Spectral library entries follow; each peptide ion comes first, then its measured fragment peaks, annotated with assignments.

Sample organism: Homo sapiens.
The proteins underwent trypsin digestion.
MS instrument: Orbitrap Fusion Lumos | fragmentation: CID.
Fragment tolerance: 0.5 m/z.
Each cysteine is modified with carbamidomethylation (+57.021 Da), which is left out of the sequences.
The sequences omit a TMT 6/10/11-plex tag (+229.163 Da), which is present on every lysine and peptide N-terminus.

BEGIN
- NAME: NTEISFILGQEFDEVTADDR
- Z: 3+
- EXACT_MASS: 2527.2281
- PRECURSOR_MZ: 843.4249
(290.08,16) y2+
(376.28,16)
(405.15,26) y3+
(447.27,12)
(476.17,37) y4+
(517.93,18) b7++
(574.52,21)
(577.16,50) y5+
(578.21,20) y5+ M+1
(594.28,15)
(676.35,17) y6+
(731.65,42) b11++
(732.41,27)
(745.56,10)
(805.42,28) y7+
(806.35,11) y7+ M+1
(811.46,10)
(816.46,17)
(860.68,18)
(920.35,14) y8+
(921.46,20) b6+ or y16++
(922.37,16)
(927.43,86) b14++
(976.70,100) b15++
(977.58,56)
(999.66,15)
(1027.62,67)
(1028.57,17)
(1034.52,22) b7+
(1035.58,17) b7+ M+1
(1053.83,42) b17-H2O++
(1054.68,56)
(1063.35,32)
(1067.44,19) y9+
(1068.43,21)
(1111.67,14)
(1120.31,10) b18++
(1121.05,13)
(1147.59,17) b8+
(1148.62,30)
END
Assignment confidence: 99%

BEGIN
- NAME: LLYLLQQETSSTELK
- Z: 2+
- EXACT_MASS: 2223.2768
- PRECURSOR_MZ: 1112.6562
(376.29,28) y1+
(456.26,27) b2+
(619.37,52) b3+
(732.47,100) b4+
(806.39,27) y5+
(845.52,81) b5+
(893.59,31) y6+
(973.61,56) b6+
(994.53,47) y7+
(1035.27,25)
(1060.10,28)
(1072.00,28)
(1080.60,23)
(1082.49,29)
(1086.26,60)
(1089.51,24)
(1090.93,31)
(1091.79,33)
(1094.58,42)
(1095.39,29)
(1100.79,22)
(1101.71,24) b7+
(1103.75,53) precursor-H2O++
(1123.52,23) y8+
(1171.00,36)
(1230.66,48) b8+
(1231.82,30) b8+ M+1
(1234.67,25) y9-NH3+
(1251.57,65) y9+
(1324.09,47)
(1331.69,23) b9+
(1357.59,22)
(1361.79,26)
(1362.58,36)
(1379.71,84) y10+
(1492.72,91) y11+
(1605.76,48) y12+
(1768.89,35) y13+
(1848.98,23) b14+
(1881.90,34) y14+
END
Assignment confidence: 99%